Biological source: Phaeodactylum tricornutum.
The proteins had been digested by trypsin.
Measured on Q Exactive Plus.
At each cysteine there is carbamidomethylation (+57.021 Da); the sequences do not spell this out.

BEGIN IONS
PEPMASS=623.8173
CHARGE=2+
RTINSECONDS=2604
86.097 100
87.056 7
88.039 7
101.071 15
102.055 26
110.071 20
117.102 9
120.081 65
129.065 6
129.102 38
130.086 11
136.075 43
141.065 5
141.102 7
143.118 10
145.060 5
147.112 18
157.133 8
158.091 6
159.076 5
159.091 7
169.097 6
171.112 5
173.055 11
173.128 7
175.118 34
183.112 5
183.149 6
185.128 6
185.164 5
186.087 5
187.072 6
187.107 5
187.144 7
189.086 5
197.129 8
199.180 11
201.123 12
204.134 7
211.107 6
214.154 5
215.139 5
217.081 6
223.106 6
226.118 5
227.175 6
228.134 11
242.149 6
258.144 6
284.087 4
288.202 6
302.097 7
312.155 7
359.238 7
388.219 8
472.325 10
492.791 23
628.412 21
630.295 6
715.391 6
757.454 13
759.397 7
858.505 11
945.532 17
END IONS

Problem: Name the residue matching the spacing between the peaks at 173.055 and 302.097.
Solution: They sit 129.042 apart, and that matches glutamate (E) (residue mass 129.043).

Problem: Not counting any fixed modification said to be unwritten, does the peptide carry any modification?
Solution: No, there is none to report.

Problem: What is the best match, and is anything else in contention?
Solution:
#1 DGESTEGVLAIR | confident

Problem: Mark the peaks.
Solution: 86.10 = imm. L/I; 88.04 = a1; 102.06 = imm. E; 145.06 = a2; 158.09 = y1-NH3; 173.06 = b2; 175.12 = y1; 284.09 = b3-H2O; 288.20 = y2; 302.10 = b3; 359.24 = y3; 472.33 = y4; 628.41 = y6; 757.45 = y7; 858.51 = y8; 945.53 = y9

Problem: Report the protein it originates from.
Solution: Acetyl-coenzyme A synthetase (PHATRDRAFT_bd645, B7S3P0), residues 536 to 547.

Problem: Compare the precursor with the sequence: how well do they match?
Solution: The mass error is 0.0 ppm, as the calculated m/z is 623.8173.

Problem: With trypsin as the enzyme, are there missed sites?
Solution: Count: 0.

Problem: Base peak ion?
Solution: The annotation at m/z 86.097 is imm. L/I, which stands for the immonium ion of leucine or isoleucine.